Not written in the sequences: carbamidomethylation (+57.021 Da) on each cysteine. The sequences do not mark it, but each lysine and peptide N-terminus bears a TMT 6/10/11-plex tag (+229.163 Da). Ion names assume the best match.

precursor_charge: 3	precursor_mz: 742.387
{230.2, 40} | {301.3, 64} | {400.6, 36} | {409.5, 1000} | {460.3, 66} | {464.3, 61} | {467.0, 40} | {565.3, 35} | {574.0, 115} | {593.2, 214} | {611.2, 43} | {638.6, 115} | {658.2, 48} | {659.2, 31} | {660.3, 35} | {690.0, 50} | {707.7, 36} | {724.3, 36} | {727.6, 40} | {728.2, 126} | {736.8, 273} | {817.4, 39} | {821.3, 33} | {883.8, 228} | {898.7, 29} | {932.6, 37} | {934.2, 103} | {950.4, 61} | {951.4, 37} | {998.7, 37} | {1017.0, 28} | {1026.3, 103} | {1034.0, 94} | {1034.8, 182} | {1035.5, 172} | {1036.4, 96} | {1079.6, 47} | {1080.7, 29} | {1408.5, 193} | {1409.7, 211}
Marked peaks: y4 460.3 | y5 817.4 | y5²⁺ 409.5 | y8²⁺ 574.0 | y13²⁺ 898.7 | y14²⁺ 934.2 | b4 658.2 | b5 821.3 | b6 950.4 | b7 1079.6 | b10 1408.5 | b11²⁺ 883.8 | b14²⁺ 1026.3 | b14-H2O²⁺ 1017.0 | y9²⁺ or b9-H2O²⁺ 638.6 | p-H2O³⁺ 736.8 | b6+i 951.4 | b7+i 1080.7 | b10+i 1409.7
Interpretation: EANNYEETLDKPTSR
Confidence in the match: 0.99
PTMs: only the fixed ones; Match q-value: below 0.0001; Species: Mus musculus; Measured neutral mass: 2224.139 Da; Residues the ladder does not order: T8-D10, P12-S14

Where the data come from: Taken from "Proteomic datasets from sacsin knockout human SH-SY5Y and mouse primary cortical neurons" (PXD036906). The sample was taken from Mus musculus. The digestion used trypsin. These are CID spectra. Low-resolution MS/MS; allow 0.5 m/z on fragment masses.